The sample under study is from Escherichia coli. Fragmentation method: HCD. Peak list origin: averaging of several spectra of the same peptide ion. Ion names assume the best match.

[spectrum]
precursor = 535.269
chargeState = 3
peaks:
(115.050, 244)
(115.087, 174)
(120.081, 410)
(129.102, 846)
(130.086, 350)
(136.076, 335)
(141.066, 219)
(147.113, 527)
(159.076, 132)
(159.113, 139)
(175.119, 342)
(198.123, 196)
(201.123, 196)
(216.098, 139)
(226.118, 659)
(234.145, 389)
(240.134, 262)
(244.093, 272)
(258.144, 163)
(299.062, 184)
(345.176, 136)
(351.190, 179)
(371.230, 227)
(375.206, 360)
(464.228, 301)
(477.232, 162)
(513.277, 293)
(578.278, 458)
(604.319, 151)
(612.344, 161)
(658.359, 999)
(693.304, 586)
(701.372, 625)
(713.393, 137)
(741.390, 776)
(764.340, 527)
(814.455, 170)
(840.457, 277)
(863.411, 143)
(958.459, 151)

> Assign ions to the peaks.
y1-H2O	129.102
b7	741.390
y6	693.304
y1	147.113
y7	764.340
y5	578.278
y2	234.145
y1-NH3	130.086
b5	513.277
b8	840.457
b3	244.093
b2	115.050
y4	477.232
b6	612.344
y8	863.411
a3	216.098
a7	713.393
y3-H2O	345.176

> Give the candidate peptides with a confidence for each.
- GGELRVEVADTNESK | 0.99

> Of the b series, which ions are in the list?
b2, b3, b5, b6, b7 and b8.

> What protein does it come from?
Ribosomal RNA large subunit methyltransferase M (rlmM, P0ADR6), residues 100 to 114.